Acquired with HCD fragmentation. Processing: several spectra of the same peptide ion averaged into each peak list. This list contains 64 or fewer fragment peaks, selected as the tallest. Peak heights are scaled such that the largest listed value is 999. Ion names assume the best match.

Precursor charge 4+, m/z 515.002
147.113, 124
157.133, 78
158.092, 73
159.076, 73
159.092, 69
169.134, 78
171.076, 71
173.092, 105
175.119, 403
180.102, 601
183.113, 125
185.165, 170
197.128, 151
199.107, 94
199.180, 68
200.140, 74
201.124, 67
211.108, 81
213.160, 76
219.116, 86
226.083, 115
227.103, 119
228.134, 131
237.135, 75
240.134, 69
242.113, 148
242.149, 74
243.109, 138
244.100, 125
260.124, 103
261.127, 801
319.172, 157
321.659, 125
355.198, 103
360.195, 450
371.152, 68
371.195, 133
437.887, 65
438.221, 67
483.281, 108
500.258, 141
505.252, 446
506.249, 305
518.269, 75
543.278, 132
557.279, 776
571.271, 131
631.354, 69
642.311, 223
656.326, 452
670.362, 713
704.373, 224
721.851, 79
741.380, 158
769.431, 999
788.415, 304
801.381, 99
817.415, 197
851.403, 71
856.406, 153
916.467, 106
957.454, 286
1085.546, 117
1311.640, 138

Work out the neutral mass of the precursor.
2055.979 Da, where the mass equals 4 times (m/z − 1.00728).

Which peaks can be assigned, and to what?
175.119 y1
319.172 y3
505.252 y4
642.311 y5
321.659 y5^2+
741.380 y6
371.195 y6^2+
856.406 y7
957.454 y8
1085.546 y9
543.278 y9^2+
1311.640 y11
656.326 y11^2+
437.887 y11^3+
721.851 y12^2+
851.403 y15^2+
228.134 b2
158.092 y1-NH3
211.108 b2-NH3
200.140 a2
242.113 internal TSA-H2O
260.124 internal TSA
355.198 internal PEK
571.271 internal PEKTD
159.092 W immonium
438.221 y11^3+ 13C
506.249 y4 13C

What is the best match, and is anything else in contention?
1. INQTSAMPEKTDVHWSGR 0.99

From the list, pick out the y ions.
y1, y3, y4, y5, y6, y7, y8, y9, y11, y12 and y15.

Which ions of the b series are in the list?
b2.